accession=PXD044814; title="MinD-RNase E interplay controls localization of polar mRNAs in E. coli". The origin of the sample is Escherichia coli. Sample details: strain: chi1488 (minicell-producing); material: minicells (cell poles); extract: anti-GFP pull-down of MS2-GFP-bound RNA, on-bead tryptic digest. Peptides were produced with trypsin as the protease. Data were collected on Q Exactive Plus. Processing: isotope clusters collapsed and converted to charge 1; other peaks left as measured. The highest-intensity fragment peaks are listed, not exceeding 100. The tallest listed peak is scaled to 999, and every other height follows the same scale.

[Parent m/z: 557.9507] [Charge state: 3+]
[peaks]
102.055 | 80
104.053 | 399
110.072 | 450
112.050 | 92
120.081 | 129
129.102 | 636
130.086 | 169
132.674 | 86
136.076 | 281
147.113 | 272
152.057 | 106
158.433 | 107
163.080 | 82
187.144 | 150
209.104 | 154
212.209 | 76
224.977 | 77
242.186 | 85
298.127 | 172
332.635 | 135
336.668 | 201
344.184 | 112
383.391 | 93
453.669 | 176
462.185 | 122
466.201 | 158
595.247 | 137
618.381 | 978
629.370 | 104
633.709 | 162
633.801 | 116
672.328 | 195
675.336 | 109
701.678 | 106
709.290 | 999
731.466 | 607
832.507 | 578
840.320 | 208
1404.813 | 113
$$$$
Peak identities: 147.113 y1, 618.381 y5, 731.466 y6, 832.507 y7, 209.104 b2, 466.201 b4, 595.247 b5, 298.127 b5^2, 709.290 b6, 129.102 y1-H2O, 130.086 y1-NH3, 462.185 b8-H2O^2, 242.186 int. LK, 344.184 int. LTE, 102.055 Imm-E, 104.053 Imm-M, 110.072 Imm-H
Plausible peptides:
  HAEQENMTLTELKK (confidence 99%)
PTMs: none | Precursor error: +0.3 ppm | Share of listed intensity explained: 68% | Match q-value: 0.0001 | Source protein: N(4)-acetylcytidine amidohydrolase (yqfB, P67604) | Location: 70-83 | Precursor neutral mass: 1670.830 Da | Residues the ladder does not order: H1-A2, E3-Q4, T10-K13